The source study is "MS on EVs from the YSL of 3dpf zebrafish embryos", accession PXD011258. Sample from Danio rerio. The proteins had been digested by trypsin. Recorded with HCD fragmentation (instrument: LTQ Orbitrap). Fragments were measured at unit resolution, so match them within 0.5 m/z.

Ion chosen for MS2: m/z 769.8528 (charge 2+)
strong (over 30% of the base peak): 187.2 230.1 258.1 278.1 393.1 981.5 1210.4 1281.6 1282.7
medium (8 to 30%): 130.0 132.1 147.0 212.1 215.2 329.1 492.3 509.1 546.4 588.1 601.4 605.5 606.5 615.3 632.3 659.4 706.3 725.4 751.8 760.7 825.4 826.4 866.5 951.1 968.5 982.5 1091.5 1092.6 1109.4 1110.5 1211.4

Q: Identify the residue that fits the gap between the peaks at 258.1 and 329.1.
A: For a gap of 71.0, the match is alanine (A), with residue mass 71.0.

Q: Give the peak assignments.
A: y1 147.0, y2 278.1, y3 393.1, y4 492.3, y6 706.3, y7 866.5, y8 981.5, y9 1109.4, y10 1210.4, y11 1281.6, b2 258.1, b3 329.1, y1-17 130.0, y9-18 1091.5, y9-18(2+) 546.4, y11-18(2+) 632.3, y12-18(2+) 725.4, a2 230.1, y5 or y10(2+) 605.5, p-18(2+) 760.7, y8 iso1 982.5, y9 iso1 1110.5, y10 iso1 1211.4, y11 iso1 1282.7

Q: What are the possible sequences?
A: AWATQDC(cam)TLVDMK
Match probability: 99%

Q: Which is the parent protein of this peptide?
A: Bifunctional phosphoribosylaminoimidazole carboxylase/phosphoribosylaminoimidazole succinocarboxamide synthetase isoform X1 (paics, A0AB32TF25), residues 796 to 808.